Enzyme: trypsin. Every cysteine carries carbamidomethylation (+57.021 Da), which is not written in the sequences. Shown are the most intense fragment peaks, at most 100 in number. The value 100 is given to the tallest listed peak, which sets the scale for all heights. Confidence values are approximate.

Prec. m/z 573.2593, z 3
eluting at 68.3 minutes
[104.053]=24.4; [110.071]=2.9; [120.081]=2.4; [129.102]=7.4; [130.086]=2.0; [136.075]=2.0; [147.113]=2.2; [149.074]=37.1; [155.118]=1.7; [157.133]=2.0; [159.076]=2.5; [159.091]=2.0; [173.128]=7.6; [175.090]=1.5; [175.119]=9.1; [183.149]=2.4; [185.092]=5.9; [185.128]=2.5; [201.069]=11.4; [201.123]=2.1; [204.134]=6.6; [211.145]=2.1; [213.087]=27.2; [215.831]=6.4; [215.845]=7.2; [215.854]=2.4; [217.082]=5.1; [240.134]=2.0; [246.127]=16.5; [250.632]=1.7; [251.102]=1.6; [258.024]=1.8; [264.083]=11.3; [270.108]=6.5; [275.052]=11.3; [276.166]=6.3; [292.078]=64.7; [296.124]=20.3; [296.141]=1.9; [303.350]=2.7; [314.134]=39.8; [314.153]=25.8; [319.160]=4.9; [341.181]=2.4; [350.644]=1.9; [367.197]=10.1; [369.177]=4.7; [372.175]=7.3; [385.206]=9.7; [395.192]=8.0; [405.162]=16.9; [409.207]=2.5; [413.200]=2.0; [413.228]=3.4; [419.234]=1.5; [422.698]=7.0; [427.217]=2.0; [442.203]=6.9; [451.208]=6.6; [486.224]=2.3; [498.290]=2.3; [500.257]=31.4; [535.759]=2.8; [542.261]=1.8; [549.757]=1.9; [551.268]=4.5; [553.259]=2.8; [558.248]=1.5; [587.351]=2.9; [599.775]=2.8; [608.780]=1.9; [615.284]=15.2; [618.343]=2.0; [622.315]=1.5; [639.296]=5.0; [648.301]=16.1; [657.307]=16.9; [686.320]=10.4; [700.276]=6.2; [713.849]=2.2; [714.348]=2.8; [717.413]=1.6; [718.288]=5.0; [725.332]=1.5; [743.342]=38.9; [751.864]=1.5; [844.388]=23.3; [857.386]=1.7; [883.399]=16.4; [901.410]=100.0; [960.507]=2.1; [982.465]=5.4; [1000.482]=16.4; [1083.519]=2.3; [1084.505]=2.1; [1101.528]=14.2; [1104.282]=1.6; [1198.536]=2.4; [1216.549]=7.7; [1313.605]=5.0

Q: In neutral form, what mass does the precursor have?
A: 1716.756 Da; that is (m/z − 1.00728) times 3.

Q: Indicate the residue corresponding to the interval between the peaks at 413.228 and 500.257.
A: With a residue mass of 87.032, serine (S) matches the gap of 87.029.

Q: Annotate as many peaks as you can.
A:
  104.053 immonium M
  110.071 immonium H
  159.076 int GT
  173.128 int TV-CO
  175.119 y1
  183.149 int LP-CO
  185.092 int PD-CO
  201.123 int TV
  211.145 int LP
  213.087 int PD
  217.082 int DT
  250.632 y4^2
  264.083 a2
  276.166 y2
  292.078 b2
  296.124 int PDT-H2O
  314.134 int PDT
  372.175 y7^2
  405.162 b3
  413.200 int PDTV
  413.228 y3
  422.698 y8^2
  427.217 int LPDT
  442.203 y9-H2O^2
  451.208 y9^2
  500.257 y4
  542.261 y11-H2O^2
  551.268 y11^2
  599.775 y12-H2O^2
  608.780 y12^2
  615.284 y5
  648.301 y13-H2O^2
  657.307 y13^2
  686.320 y6
  700.276 b6-H2O
  713.849 y14^2
  714.348 y14^2 isotope
  718.288 b6
  725.332 y7-H2O
  743.342 y7
  844.388 y8
  883.399 y9-H2O
  901.410 y9
  982.465 y10-H2O
  1000.482 y10
  1083.519 y11-H2O
  1084.505 y11-NH3
  1101.528 y11
  1198.536 y12-H2O
  1216.549 y12
  1313.605 y13

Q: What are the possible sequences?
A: MCLPDTVGTGADSHTR, probability 99%

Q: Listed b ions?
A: b2, b3 and b6.

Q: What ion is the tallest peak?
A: m/z 901.410 is due to y9, that is, the last 9 residues (GTGADSHTR), charge 1+.

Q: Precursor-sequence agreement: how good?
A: Referenced to the computed m/z of 573.2593, the error is +0.1 ppm.